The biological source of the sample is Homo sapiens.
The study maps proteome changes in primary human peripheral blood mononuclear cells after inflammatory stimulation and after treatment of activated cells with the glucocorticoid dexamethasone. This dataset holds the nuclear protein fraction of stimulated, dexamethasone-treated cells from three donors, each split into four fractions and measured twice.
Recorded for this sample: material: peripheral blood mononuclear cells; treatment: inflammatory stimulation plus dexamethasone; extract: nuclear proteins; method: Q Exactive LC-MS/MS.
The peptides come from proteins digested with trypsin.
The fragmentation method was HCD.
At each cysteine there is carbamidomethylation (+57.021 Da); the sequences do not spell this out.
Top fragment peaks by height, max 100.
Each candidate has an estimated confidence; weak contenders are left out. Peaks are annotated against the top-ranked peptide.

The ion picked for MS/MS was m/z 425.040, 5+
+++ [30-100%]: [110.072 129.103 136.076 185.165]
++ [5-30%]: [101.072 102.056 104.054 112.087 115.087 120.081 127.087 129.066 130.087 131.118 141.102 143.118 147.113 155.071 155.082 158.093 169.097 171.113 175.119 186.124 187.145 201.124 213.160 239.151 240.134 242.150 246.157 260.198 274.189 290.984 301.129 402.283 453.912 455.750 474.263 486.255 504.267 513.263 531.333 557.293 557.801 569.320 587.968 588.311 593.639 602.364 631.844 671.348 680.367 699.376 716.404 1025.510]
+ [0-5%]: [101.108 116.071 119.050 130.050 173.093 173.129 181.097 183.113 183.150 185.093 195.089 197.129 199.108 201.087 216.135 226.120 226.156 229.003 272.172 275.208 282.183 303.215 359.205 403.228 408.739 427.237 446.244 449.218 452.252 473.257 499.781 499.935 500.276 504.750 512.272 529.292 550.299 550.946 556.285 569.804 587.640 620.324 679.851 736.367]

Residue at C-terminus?
The residue is lysine (K).

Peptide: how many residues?
Residues: 18.

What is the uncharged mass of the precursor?
Take the m/z, subtract 1.00728, multiply what remains by 5, and you get 2120.164 Da.

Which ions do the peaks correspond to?
mz,ion
101.072,immonium Q
101.108,immonium K
102.056,immonium E
110.072,immonium H
112.087,immonium R-NH3
129.103,y1-H2O
130.087,y1-NH3
136.076,immonium Y
147.113,y1
185.165,a2
213.160,b2
303.215,y2
402.283,y3
427.237,y7++
455.750,y8++
504.750,y9-NH3++
513.263,y9++
531.333,y4
569.804,y10++
602.364,y5
620.324,y11++
679.851,y12-H2O++
699.376,y6-NH3
716.404,y6
1025.510,y9

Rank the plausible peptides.
IVLQKYHTIN[+0.9840]GHNAEVRK 90%